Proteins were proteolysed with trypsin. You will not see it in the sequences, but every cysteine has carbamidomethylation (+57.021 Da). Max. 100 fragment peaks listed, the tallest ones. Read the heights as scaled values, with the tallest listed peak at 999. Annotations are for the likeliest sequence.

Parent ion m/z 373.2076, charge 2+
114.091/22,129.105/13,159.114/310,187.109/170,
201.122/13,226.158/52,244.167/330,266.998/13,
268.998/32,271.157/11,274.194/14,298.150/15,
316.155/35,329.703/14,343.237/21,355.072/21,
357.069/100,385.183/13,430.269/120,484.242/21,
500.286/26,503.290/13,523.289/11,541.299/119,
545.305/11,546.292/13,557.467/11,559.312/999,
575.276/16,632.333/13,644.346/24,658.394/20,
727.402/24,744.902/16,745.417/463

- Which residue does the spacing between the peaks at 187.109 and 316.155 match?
  The residue mass of glutamate (E) is 129.043, which matches the gap of 129.046.

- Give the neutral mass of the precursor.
  Take the m/z, subtract 1.00728, multiply what remains by 2, and you get 744.401 Da.

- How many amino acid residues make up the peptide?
  Residue count: 7.

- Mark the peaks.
  y1-H2O (129.105), a2 (159.114), b2 (187.109), y2-H2O (226.158), y2 (244.167), y5-H2O(2+) (271.157), b3 (316.155), y3 (343.237), y4 (430.269), b5-H2O (484.242), y5-H2O (541.299), y5 (559.312), prec (745.417)

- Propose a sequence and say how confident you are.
  SVESVPK
How sure: 99%